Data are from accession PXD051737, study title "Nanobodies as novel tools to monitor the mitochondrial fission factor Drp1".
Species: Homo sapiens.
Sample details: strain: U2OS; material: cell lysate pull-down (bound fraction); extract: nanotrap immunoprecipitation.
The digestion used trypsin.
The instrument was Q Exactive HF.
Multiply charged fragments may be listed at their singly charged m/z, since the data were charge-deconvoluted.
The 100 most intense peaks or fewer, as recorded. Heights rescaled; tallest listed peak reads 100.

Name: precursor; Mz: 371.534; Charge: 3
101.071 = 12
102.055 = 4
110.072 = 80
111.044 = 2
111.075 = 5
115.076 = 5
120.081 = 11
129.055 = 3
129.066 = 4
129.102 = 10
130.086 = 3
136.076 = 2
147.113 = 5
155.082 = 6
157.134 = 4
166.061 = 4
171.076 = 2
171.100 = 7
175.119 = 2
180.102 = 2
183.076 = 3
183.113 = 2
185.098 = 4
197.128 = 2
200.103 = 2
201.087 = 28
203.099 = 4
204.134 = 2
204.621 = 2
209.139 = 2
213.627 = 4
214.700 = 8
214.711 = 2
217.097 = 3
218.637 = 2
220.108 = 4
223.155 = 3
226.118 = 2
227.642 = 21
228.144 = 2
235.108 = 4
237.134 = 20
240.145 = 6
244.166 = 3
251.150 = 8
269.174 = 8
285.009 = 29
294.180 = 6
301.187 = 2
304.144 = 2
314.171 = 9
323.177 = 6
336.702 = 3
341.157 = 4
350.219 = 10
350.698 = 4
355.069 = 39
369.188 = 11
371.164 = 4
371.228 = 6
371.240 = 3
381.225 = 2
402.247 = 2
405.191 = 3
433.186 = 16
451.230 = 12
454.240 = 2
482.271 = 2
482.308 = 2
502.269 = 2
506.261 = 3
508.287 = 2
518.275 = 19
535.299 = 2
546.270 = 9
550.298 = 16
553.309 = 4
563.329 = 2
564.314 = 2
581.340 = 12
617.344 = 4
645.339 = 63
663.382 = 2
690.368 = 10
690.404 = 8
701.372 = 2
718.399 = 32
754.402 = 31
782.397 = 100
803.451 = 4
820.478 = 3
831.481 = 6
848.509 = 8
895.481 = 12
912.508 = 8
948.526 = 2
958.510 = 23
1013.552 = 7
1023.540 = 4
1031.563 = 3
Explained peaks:
304.14,b2 +M(+15.99)R
433.19,b3 +E
217.10,b3++
546.27,b4 +I
645.34,b5 +V
323.18,b5++
782.40,b6 +H
895.48,b7 +I
1023.54,b8 +Q
200.10,y2-H2O
201.09,y2-NH3
314.17,y3-NH3
451.23,y4-NH3
226.12,y4-NH3++
550.30,y5-NH3
663.38,y6-NH3
948.53,y8-NH3
240.15,b2-CH4SO
369.19,b3-CH4SO
482.27,b4-CH4SO
581.34,b5-CH4SO
718.40,b6-CH4SO
831.48,b7-CH4SO
405.19,a3
518.28,a4
617.34,a5
754.40,a6
209.14,internal VH-CO
223.16,internal HI-CO
237.13,internal VH
251.15,internal HI
350.22,internal IVH
101.07,Q immonium
102.06,E immonium
110.07,H immonium
111.08,H immonium isotope
Sequence: M(+15.99)REIVHIQA, probability 50%; or M(+15.99)REIVHLQA, probability 50%
I/L variants: identical fragment masses.
Measured neutral mass: 1111.580 Da